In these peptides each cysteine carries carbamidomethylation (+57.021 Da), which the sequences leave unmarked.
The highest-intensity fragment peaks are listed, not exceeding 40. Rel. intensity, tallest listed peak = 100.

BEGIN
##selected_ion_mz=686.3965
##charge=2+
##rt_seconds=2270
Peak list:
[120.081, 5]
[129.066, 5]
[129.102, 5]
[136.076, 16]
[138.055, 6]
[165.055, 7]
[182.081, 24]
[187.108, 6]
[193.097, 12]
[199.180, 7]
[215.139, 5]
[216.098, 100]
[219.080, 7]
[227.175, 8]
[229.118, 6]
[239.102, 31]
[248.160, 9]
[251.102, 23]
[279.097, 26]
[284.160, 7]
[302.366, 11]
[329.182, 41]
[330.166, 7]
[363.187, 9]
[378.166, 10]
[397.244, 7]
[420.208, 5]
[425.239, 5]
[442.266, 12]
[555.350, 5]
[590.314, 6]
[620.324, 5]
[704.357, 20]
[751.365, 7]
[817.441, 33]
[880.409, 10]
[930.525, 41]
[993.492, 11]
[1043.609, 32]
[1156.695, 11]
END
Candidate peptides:
- TNILLLNNLDTK, probability 0.99
Chemical formula: C60H106N16O20; Calculated monoisotopic mass: 1370.7769 Da; Precursor mass error: +1.1 ppm; Share of listed intensity explained: 59%; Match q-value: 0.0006; Precursor neutral mass: 1370.778 Da
Identified fragments:
  129.102 y1-H2O
  199.180 int IL-CO
  216.098 b2
  227.175 int IL
  229.118 int LD
  248.160 y2
  329.182 b3
  330.166 int LDT
  363.187 y3
  425.239 b4-NH3
  442.266 b4
  555.350 b5
  590.314 y5
  704.357 y6
  817.441 y7
  930.525 y8
  1043.609 y9
  1156.695 y10

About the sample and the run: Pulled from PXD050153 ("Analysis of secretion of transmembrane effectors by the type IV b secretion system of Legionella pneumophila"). Sampled organism(s): Legionella pneumophila. Proteins were subjected to digestion with trypsin. Fragment spectra were generated by HCD and measured on Q Exactive.